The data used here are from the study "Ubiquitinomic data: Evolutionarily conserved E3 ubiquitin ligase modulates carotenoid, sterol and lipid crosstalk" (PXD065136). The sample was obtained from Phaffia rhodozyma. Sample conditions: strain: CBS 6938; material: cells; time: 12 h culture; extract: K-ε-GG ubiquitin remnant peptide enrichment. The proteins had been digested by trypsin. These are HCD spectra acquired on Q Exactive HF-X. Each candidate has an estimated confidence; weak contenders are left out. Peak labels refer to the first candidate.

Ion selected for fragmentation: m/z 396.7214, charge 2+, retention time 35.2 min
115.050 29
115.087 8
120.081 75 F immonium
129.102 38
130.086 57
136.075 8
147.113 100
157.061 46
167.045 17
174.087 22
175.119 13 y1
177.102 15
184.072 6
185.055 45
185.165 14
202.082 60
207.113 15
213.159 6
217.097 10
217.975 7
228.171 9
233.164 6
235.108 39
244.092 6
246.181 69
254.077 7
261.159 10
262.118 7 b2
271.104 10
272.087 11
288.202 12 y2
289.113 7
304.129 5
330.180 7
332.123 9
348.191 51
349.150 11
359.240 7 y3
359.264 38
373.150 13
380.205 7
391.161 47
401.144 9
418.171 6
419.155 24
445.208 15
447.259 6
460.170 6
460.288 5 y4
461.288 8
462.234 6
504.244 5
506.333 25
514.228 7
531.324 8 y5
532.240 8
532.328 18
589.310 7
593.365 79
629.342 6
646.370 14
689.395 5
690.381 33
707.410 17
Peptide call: FNATALR
Confidence in the match: 0.90
Mods: none; Explained intensity: 10%; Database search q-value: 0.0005; Species: Phaffia rhodozyma; Observed mass: 791.428 Da